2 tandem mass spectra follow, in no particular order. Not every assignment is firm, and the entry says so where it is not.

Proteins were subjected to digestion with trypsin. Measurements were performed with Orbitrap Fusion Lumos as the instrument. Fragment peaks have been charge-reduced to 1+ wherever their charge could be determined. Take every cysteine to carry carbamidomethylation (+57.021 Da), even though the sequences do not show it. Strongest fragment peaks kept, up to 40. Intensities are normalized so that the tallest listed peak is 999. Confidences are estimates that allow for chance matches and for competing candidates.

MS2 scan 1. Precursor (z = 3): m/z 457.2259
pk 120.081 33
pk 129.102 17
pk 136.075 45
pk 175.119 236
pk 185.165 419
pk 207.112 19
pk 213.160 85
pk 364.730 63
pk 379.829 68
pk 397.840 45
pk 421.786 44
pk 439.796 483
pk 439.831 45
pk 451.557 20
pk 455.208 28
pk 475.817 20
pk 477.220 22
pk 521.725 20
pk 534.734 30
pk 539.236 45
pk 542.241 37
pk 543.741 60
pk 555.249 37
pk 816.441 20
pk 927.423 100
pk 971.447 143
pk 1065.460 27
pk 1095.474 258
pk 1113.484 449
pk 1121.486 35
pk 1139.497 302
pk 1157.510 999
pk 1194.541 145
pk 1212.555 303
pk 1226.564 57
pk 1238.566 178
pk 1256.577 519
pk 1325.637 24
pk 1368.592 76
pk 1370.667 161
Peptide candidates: unassigned

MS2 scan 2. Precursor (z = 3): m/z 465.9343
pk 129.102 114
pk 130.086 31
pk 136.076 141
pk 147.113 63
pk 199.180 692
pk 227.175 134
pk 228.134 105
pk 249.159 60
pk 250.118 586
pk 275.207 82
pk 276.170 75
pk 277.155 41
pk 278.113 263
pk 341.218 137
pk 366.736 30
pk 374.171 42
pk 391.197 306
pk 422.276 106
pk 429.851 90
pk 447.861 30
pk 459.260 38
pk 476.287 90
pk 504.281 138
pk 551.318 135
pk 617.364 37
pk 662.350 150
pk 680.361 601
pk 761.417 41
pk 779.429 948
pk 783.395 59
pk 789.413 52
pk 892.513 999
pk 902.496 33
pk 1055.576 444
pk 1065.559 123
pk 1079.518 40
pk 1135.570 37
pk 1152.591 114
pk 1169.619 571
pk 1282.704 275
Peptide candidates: not identified